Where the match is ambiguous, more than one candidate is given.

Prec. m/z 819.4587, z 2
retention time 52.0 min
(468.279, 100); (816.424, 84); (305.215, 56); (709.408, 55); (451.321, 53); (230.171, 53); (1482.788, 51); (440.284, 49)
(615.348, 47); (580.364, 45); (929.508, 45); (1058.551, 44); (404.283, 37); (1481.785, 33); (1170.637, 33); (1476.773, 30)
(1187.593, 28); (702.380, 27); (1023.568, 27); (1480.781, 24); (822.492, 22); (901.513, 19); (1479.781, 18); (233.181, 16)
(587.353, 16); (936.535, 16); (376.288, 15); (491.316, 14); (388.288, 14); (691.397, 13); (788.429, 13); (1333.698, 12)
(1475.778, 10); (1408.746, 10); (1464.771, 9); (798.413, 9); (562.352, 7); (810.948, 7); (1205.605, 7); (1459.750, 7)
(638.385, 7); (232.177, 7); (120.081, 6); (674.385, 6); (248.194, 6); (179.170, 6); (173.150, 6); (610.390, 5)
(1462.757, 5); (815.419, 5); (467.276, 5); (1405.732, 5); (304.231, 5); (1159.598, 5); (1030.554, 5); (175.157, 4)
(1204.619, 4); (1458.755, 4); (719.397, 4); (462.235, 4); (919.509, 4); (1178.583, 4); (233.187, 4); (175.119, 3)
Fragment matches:
m/z 451.321: y(1)
m/z 580.364: y(2)
m/z 709.408: y(3)
m/z 822.492: y(4)
m/z 936.535: y(5)
m/z 1023.568: y(6)
m/z 1170.637: y(7)
m/z 468.279: b(1)
m/z 615.348: b(2)
m/z 702.380: b(3)
m/z 816.424: b(4)
m/z 929.508: b(5)
m/z 1058.551: b(6)
m/z 1187.593: b(7)
m/z 562.352: y(2)-H2O
m/z 691.397: y(3)-H2O
m/z 919.509: y(5)-NH3
m/z 798.413: b(4)-H2O
m/z 440.284: a(1)
m/z 587.353: a(2)
m/z 674.385: a(3)
m/z 788.429: a(4)
m/z 901.513: a(5)
m/z 1030.554: a(6)
m/z 1159.598: a(7)
m/z 810.948: prec-NH3^2
m/z 462.235: int. FSNI
m/z 120.081: F immonium
m/z 305.215: tag ion
Interpretation: (tmtpro)-YFSNIEEK(tmtpro)
Confidence: almost certain
Calculated monoisotopic mass: 1636.8958 Da
Precursor mass error: +4.3 ppm
Intensity explained: 65%
Cleavages seen: 7 of 7
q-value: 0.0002
Species: Mus musculus

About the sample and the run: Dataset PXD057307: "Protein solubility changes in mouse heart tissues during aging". Species: Mus musculus. Recorded for this sample: material: heart tissue; fraction: 40. Cleaved with trypsin. Data were collected with HCD fragmentation on Q Exactive HF.